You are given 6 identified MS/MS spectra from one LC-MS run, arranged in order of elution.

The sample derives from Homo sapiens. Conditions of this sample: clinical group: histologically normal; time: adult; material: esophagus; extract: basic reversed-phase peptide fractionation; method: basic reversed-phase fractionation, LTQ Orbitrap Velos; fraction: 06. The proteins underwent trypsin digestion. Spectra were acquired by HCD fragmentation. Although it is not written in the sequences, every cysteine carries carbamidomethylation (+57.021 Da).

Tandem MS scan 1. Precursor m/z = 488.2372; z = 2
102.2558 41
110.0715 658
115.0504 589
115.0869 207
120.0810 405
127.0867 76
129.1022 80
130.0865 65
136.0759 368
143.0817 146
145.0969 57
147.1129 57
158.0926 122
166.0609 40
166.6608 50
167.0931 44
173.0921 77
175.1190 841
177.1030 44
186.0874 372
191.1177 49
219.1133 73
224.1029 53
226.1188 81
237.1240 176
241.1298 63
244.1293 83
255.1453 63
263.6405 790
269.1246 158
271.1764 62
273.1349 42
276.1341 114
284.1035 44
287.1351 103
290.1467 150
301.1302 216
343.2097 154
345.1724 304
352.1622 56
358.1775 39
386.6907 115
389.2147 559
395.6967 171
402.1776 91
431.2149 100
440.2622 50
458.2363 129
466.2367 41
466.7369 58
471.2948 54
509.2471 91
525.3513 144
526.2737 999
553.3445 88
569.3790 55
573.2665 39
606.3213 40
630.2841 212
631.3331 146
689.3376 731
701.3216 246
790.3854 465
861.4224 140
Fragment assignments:
110.0715 → H immonium
115.0504 → b1
136.0759 → Y immonium
145.0969 → internal AT-28
158.0926 → a2
173.0921 → internal AT
175.1190 → y1
186.0874 → b2
263.6405 → y4(2+)
269.1246 → b3-18
273.1349 → internal YH-28
287.1351 → b3
290.1467 → y2
301.1302 → internal YH
345.1724 → y5(2+)
352.1622 → internal HVD
386.6907 → y6-18(2+)
389.2147 → y3
395.6967 → y6(2+)
402.1776 → internal TYH
431.2149 → y7(2+)
509.2471 → y4-17
526.2737 → y4
689.3376 → y5
790.3854 → y6
861.4224 → y7
Ranked matches:
* [+43.0058]-AATYHVDR	confident, 99%

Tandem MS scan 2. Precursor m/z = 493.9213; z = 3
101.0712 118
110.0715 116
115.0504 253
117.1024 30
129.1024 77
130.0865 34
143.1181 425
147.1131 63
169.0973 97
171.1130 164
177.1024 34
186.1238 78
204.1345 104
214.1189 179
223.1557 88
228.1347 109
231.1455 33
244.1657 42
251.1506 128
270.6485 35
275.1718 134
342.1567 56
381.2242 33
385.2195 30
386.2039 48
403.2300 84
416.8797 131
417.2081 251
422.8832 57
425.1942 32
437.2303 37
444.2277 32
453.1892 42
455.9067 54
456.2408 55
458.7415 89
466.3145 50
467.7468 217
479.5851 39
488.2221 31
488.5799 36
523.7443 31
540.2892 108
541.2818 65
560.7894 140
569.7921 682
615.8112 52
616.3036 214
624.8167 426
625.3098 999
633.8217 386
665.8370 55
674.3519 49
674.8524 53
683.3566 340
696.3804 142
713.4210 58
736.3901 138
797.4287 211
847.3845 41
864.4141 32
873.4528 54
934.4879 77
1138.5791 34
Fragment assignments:
101.0712 → Q immonium
110.0715 → H immonium
115.0504 → b1
129.1024 → y1-18
130.0865 → y1-17
147.1131 → y1
186.1238 → a2
204.1345 → y2
214.1189 → b2
228.1347 → internal VQ
270.6485 → y5(2+)
275.1718 → y3
342.1567 → internal GFH
385.2195 → y4-18
386.2039 → y4-17
403.2300 → y4
422.8832 → y12(3+)
455.9067 → y13(3+)
456.2408 → y13(3+) M+1
458.7415 → y9-18(2+)
467.7468 → y9(2+)
540.2892 → y5
541.2818 → y10(2+)
560.7894 → y11-18(2+)
569.7921 → y11(2+)
624.8167 → y12-18(2+)
625.3098 → y12-17(2+)
633.8217 → y12(2+)
674.3519 → y13-18(2+)
674.8524 → y13-18(2+) M+1
683.3566 → y13(2+)
696.3804 → y7
797.4287 → y8
934.4879 → y9
1138.5791 → y11
Ranked matches:
* [+43.0058]-AVQGFHTGVHQAGK	confident, 99%

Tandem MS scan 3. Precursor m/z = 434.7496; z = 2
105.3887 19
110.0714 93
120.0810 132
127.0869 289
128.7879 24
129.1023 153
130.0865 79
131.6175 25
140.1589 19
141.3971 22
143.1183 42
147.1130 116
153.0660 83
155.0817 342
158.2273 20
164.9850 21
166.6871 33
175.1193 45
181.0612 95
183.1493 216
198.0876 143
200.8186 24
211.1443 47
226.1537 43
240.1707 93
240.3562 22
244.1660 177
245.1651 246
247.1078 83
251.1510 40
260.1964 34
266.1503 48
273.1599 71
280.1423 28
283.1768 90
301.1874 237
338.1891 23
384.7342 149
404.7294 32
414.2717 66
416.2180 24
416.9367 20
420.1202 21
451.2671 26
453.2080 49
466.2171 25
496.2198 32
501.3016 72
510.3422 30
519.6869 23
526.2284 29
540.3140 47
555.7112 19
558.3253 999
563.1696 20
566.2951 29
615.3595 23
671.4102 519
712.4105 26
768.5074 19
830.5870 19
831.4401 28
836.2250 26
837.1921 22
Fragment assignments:
127.0869 → internal GP-28
129.1023 → y1-18
130.0865 → y1-17
147.1130 → y1
155.0817 → internal GP
183.1493 → internal PI-28
198.0876 → b2
211.1443 → internal PI
226.1537 → y2-18
244.1660 → y2
283.1768 → a3
301.1874 → y3
384.7342 → y8(2+)
414.2717 → y4
501.3016 → y5
540.3140 → y6-18
558.3253 → y6
671.4102 → y7
Ranked matches:
* [+43.0058]-GPIGSIGPK	confident, 99%

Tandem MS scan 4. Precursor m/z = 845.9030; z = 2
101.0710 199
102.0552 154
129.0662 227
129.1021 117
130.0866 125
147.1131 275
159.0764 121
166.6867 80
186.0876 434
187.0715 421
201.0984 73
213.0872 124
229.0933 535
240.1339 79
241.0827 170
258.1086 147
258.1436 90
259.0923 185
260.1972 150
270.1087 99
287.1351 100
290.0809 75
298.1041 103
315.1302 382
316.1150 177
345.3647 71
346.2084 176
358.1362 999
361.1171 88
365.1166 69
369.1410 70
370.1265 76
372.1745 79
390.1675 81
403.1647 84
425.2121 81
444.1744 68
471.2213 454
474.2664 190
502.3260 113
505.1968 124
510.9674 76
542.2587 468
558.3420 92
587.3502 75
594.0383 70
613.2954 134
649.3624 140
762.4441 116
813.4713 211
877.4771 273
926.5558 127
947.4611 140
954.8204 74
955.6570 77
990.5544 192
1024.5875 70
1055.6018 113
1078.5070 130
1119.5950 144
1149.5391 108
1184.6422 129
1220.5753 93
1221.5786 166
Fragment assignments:
101.0710 → Q immonium
102.0552 → E immonium
129.1021 → y1-18
130.0866 → y1-17
147.1131 → y1
201.0984 → a2
229.0933 → b2
258.1436 → y2-17
346.2084 → y3
358.1362 → b3
361.1171 → internal ACE
403.1647 → internal CEL
471.2213 → b4
474.2664 → y4
542.2587 → b5
587.3502 → y5
613.2954 → b6
947.4611 → y8
1078.5070 → y9
1149.5391 → y10
1220.5753 → y11
Ranked matches:
* [+43.0058]-GQELAAMACELQAQK	confident, 99%

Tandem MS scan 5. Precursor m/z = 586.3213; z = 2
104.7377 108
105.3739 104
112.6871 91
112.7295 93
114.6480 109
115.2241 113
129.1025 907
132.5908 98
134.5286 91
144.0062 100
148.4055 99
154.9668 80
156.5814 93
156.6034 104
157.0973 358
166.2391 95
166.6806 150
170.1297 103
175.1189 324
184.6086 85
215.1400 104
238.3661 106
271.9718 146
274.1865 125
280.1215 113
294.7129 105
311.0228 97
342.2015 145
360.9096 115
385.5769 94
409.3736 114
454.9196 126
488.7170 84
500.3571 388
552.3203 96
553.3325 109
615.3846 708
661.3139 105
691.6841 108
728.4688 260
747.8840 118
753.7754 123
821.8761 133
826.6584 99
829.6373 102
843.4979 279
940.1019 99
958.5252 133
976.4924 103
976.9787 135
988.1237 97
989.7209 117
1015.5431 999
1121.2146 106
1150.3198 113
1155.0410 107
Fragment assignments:
129.1025 → a1
157.0973 → b1
175.1189 → y1
274.1865 → y2
342.2015 → internal IDL
500.3571 → y4
615.3846 → y5
728.4688 → y6
843.4979 → y7
958.5252 → y8
1015.5431 → y9
Ranked matches:
* [+43.0058]-LGDDIDLIVR	confident, 99%

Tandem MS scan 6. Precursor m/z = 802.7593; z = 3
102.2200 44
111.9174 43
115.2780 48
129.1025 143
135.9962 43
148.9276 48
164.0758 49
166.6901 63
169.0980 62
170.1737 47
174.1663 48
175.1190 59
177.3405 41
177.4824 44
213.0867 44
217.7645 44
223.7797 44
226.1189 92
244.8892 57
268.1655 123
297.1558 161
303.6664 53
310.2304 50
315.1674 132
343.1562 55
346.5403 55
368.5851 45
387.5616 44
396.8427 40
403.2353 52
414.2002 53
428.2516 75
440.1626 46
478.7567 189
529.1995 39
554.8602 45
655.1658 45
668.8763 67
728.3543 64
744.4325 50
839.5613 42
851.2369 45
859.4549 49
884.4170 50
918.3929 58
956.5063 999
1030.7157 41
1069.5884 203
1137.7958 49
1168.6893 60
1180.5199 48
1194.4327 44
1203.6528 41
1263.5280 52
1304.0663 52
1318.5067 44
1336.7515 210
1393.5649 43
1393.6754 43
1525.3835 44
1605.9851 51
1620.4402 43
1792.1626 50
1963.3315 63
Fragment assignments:
129.1025 → a1
169.0980 → internal PA
175.1190 → y1
213.0867 → internal PD
226.1189 → b2-18
268.1655 → internal PAV
297.1558 → b3-18
315.1674 → b3
403.2353 → y3
414.2002 → internal AIND
428.2516 → b4
478.7567 → y8(2+)
668.8763 → y12(2+)
728.3543 → b7
744.4325 → y6
859.4549 → y7
956.5063 → y8
1069.5884 → y9
1336.7515 → y12
Ranked matches:
* [+43.0058]-ISAINDAGVGEPAVIPDVEIVER	probable, 90%